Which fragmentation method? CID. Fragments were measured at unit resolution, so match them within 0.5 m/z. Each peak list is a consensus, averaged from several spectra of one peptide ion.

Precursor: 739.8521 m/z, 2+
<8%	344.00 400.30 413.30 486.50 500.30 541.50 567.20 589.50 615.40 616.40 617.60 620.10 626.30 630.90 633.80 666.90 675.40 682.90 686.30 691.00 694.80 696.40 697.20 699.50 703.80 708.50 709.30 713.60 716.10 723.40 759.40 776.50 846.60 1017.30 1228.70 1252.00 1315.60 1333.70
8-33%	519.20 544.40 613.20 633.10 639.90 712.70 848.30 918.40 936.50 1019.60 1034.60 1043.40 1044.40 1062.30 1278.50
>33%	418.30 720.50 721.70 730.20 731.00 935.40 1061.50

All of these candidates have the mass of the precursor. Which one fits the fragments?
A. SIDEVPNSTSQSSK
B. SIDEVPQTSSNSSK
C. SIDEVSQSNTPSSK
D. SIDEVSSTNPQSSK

C. Matched b and y fragment ions: 6 for A, 7 for B, 15 for C and 8 for D.

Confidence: confident
Assigned peaks: 400.30 (y4-H2O+), 418.30 (y4+), 519.20 (y5+), 544.40 (b5+), 613.20 (b6-H2O+), 615.40 (y6-H2O+), 633.10 (y6+), 639.90 (y12++), 696.40 (y13++), 720.50 (y7+), 731.00 (precursor-H2O++), 759.40 (b7+), 846.60 (b8+), 848.30 (y8+), 918.40 (y9-NH3+), 935.40 (y9+), 936.50 (y9+ iso1), 1034.60 (y10+), 1043.40 (b10-H2O+), 1061.50 (b10+), 1062.30 (b10+ iso1), 1228.70 (b12-NH3+), 1278.50 (y12+), 1315.60 (b13-NH3+)